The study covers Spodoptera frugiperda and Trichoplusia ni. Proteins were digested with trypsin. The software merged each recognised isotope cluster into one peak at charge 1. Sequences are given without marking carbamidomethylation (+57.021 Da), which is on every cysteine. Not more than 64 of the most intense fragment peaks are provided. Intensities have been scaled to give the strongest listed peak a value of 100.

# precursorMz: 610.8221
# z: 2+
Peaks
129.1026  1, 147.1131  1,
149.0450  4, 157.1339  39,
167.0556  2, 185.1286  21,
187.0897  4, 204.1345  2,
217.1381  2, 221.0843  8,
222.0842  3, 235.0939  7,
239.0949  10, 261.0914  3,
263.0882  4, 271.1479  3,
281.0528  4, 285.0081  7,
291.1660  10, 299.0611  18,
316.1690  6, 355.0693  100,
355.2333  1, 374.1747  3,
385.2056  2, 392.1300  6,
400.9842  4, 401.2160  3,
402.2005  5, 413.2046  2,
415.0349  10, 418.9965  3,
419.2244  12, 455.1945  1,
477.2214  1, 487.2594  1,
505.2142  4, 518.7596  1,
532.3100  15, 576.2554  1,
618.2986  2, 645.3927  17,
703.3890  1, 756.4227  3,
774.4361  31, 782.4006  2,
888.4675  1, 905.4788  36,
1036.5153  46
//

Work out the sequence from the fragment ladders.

The precursor m/z of 610.8221 at charge 2+ translates to a neutral mass of 1219.630 Da.

Starting from water plus a proton (19.018), the y series reads from the C-terminus:
y1 147.1131: +128.0953 = K
y2 204.1345: +57.0214 = G
y3 291.1660: +87.0315 = S
y4 419.2244: +128.0584 = Q
y5 532.3100: +113.0856 = L/I
y6 645.3927: +113.0827 = L/I
y7 774.4361: +129.0434 = E
y8 905.4788: +131.0427 = M
y9 1036.5153: +131.0365 = M
Between the last y ion and the whole peptide (MH+): 184.12 = possibly A + L/I (order not shown)

b ladder, starting at 1.007 for a proton, read from the N-terminus:
b2 185.1286: +184.1213 = possibly A + L/I (order not shown)
b3 316.1690: +131.0404 = M
b5 576.2554: +260.0864 = possibly E + M (order not shown)

Partial sequence: {184.1213}MMELLQSGK. L stands for leucine or isoleucine, which have the same mass.

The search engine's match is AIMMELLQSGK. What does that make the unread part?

184.1213 Da is AI, whose residues add up to 184.121.
Calculated mass 1219.630 Da; observed 1219.630 Da.

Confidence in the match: 99%
Peak identities:
* 129.1026 = y1-18
* 147.1131 = y1
* 157.1339 = a2
* 185.1286 = b2
* 204.1345 = y2
* 235.0939 = internal MM-28
* 261.0914 = internal ME
* 263.0882 = internal MM
* 291.1660 = y3
* 316.1690 = b3
* 355.2333 = internal LLQ
* 374.1747 = internal MEL
* 392.1300 = internal MME
* 401.2160 = y4-18
* 402.2005 = y4-17
* 419.2244 = y4
* 487.2594 = internal MELL
* 505.2142 = internal IMME
* 518.7596 = y9^2
* 532.3100 = y5
* 576.2554 = b5
* 645.3927 = y6
* 756.4227 = y7-18
* 774.4361 = y7
* 905.4788 = y8
* 1036.5153 = y9